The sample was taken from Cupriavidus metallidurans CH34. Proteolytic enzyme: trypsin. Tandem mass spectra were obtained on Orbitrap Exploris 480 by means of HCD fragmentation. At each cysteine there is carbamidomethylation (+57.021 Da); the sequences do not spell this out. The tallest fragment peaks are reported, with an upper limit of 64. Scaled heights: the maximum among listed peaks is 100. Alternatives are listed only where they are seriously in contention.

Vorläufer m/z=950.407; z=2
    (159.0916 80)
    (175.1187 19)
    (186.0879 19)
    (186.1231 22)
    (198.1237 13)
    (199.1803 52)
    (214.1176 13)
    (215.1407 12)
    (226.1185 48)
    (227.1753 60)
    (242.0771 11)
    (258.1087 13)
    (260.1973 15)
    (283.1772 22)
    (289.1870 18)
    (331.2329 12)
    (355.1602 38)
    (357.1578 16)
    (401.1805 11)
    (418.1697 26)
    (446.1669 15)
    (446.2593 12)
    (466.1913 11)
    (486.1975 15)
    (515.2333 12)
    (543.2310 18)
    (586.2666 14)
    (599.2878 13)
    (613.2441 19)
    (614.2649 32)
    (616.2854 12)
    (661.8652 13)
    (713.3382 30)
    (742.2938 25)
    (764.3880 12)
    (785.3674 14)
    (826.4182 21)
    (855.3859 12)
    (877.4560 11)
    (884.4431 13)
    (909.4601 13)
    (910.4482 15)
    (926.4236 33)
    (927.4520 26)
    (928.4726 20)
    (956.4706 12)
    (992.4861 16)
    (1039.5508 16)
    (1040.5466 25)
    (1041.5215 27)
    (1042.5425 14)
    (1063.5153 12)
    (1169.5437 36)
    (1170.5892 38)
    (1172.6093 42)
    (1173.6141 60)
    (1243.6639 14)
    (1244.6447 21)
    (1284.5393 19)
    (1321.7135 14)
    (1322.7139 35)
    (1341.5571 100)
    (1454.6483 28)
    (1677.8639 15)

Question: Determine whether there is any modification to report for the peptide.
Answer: No reportable modification.

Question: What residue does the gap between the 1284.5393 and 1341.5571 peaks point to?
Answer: The spacing of 57.0178 matches glycine (G), whose residue mass is 57.0215.

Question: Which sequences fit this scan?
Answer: GSDWLGDQDAIEFMCR (near certain, 99%)

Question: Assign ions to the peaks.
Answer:
159.09 Imm-W
175.12 y1
242.08 b3-H2O
418.17 a4
446.17 b4
466.19 y3
742.29 y5
855.39 y6
926.42 y7
1284.54 y10
1341.56 y11
1454.65 y12

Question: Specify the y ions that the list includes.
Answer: y1, y3, y5, y6, y7, y10, y11 and y12.

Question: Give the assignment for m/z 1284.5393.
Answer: You are looking at y10 at m/z 1284.5393, which corresponds to the last 10 residues (DQDAIEFMCR), charge 1+.